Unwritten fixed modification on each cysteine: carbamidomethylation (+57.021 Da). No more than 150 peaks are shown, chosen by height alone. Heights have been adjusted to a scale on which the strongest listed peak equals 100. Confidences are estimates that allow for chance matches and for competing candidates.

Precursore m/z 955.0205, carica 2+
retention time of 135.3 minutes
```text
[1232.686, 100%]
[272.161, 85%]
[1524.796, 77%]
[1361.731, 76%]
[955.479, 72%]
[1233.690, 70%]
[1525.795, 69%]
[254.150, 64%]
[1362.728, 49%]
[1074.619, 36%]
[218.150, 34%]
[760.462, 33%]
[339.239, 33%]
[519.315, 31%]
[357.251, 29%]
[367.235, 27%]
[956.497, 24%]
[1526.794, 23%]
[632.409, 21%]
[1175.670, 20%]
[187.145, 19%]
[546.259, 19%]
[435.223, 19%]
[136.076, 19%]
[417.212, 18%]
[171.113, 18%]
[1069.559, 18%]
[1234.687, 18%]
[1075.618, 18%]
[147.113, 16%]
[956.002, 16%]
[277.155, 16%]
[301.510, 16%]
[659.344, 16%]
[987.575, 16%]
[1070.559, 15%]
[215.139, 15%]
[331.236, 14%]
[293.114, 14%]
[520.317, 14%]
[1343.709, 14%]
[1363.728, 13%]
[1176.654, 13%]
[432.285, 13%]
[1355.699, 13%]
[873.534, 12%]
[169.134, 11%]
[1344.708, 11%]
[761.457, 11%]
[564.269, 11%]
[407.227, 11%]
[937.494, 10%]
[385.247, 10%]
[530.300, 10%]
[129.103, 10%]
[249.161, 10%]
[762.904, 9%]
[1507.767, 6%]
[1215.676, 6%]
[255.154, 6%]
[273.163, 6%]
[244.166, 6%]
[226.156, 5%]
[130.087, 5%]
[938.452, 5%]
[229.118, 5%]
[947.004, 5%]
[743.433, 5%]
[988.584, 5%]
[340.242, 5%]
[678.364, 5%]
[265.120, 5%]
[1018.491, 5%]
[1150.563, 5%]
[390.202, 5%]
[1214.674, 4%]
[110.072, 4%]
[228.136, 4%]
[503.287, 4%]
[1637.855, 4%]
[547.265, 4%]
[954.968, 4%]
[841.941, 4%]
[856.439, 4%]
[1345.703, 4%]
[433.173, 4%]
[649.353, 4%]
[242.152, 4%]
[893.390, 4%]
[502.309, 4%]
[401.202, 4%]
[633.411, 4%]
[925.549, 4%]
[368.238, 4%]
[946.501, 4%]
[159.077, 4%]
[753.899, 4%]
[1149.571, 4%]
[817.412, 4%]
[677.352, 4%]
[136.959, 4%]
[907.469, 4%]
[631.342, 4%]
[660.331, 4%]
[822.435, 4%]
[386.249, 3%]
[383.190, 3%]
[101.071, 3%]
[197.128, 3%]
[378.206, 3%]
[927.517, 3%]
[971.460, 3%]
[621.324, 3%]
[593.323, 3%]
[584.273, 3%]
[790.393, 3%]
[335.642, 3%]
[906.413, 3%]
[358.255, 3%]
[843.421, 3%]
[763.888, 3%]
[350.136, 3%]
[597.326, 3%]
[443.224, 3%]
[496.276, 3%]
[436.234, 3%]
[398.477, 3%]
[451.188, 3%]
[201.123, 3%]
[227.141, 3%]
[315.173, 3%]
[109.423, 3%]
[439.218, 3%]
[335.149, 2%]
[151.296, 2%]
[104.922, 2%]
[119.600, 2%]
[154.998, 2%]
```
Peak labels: y1 +K (147.113), y2 +A (218.150), y3 +I (331.236), y4 +T (432.285), y5 +S (519.315), y6 +L (632.409), y7 +Q (760.462), y8 +I (873.534), y9 +N (987.575), y10 +S (1074.619), y11 +T (1175.670), y12 +G (1232.686), y13 +E (1361.731), y14 +Y (1524.796), y14++ (762.904), y15 +I (1637.855), b2 +IG (171.113), b3 +T (272.161), b4 +I (385.247), b6 +YE (677.352), b11 (1149.571), y1-H2O (129.103), y1-NH3 (130.087), y2-NH3 (201.123), y7-NH3 (743.433), y12-H2O (1214.674), y12-NH3 (1215.676), y13-H2O (1343.709), y14-NH3 (1507.767), y14-H2O++ (753.899), b3-H2O (254.150), b4-H2O (367.235), b5-H2O (530.300), b6-H2O (659.344), b8-H2O (817.412), b10-H2O (1018.491), a3 (244.166), a4 (357.251), prec-NH3++ (946.501), int. GT (159.077), int. TI-CO (187.145), int. TI-H2O (197.128), int. TI (215.139), int. NI (228.136), int. IQ (242.152), int. IY-CO (249.161), int. YE-CO (265.120), int. IY (277.155), int. YE (293.114), int. YEG (350.136), int. TIY (378.206), int. GTIY (435.223), int. SNIQ (443.224), int. YEGT (451.188), imm. Q (101.071), imm. Y (136.076), b3-H2O M+1 (255.154), b3 M+1 (273.163), a4 M+1 (358.255), b4-H2O M+1 (368.238), b4 M+1 (386.249), y5 M+1 (520.317), y6 M+1 (633.411), prec-NH3++ M+1 (947.004), y9 M+1 (988.584), y10 M+1 (1075.618), y12 M+1 (1233.690), y12 M+2 (1234.687), y13-H2O M+1 (1344.708), y13-H2O M+2 (1345.703), y13 M+1 (1362.728), y13 M+2 (1363.728), y14 M+1 (1525.795), y14 M+2 (1526.794)
Match: IGTIYEGTSNIQLSTIAK (prob. 99%)
PTMs: none; Chemical formula: C84H141N21O29; Monoisotopic mass: 1908.0204 Da; Precursor mass error: +3.2 ppm; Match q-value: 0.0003; Residues the ladder does not order: I1-G2

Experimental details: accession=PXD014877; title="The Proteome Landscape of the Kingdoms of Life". Recorded for this sample: organism: Gallus gallus; fraction: high-pH fraction 7. Digest: trypsin. Fragment spectra were generated by HCD and measured on Q Exactive.